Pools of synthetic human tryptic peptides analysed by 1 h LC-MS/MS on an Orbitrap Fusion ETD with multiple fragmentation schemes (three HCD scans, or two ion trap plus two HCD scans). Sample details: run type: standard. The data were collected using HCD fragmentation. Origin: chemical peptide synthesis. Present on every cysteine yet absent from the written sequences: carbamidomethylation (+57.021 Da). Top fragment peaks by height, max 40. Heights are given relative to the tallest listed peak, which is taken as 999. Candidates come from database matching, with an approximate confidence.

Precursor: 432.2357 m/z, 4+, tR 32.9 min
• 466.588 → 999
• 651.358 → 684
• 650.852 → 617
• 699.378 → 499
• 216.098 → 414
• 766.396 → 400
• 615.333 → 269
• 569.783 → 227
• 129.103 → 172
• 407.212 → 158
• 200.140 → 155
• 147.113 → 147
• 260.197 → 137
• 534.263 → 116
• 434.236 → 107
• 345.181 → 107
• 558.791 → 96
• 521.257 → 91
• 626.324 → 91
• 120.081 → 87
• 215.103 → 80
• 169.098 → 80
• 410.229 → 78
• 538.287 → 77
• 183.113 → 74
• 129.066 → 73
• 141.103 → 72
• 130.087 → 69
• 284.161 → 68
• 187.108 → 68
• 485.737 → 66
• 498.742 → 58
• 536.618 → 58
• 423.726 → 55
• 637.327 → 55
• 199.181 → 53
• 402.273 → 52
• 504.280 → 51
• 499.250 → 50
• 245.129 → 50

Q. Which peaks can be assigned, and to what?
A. 147.113 y1 +K, 260.197 y2 +L, 402.273 y4 +AA, 558.791 y9^2+, 615.333 y10^2+ +L, 650.852 y11^2+ +A, 434.236 y11^3+, 699.378 y12^2+ +P, 466.588 y12^3+, 504.280 y13^3+ +L, 216.098 b2 +TN, 129.103 y1-18, 130.087 y1-17, 141.103 PA-28 internal, 169.098 PA internal, 120.081 imm(F), 651.358 y11^2+ 13C

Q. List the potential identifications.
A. TNLPALNRFCHAALK (99%)